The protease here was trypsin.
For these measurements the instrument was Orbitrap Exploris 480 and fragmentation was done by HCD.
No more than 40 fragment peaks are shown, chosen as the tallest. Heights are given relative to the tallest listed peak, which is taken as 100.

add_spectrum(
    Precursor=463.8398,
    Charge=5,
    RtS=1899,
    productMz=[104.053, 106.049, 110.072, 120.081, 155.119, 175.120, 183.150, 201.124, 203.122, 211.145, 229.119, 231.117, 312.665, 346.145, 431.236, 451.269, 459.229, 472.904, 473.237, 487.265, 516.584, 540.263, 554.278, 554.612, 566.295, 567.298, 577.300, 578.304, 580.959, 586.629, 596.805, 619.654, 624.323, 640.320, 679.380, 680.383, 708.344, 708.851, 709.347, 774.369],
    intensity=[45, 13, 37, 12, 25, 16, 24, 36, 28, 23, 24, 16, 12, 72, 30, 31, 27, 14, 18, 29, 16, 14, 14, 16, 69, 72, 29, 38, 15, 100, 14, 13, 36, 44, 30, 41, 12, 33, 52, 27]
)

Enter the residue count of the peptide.
Its length is 20 residues.

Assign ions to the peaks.
y1+ +R: 175.120
y4+ +SQP: 487.265
y5+ +H: 624.323
y5++: 312.665
y9++: 540.263
y10++ +L: 596.805
y11++ +S: 640.320
y12++ +H: 708.851
y12+++: 472.904
y13++ +M: 774.369
y13+++: 516.584
y14+++ +L: 554.278
y15+++ +P: 586.629
y16+++ +V: 619.654
b2+ +VM: 231.117
b3+ +D: 346.145
b4+ +I: 459.229
a2+: 203.122
a4+: 431.236
internal PL-CO: 183.150
internal SL: 201.124
internal PL: 211.145
internal DI: 229.119
Imm-M: 104.053
Imm-H: 110.072
Imm-F: 120.081
y12+++ M+1: 473.237
y14+++ M+1: 554.612
y12++ M+1: 709.347

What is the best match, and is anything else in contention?
VMDIVPLMHSLGNFHHSQPR (prob. 99%)
Another precursor seems to contribute: KFETAMLDYLR (3+), giving y3+ 451.269, y4+ 566.295, b5+ 577.300, y5+ 679.380, b6+ 708.344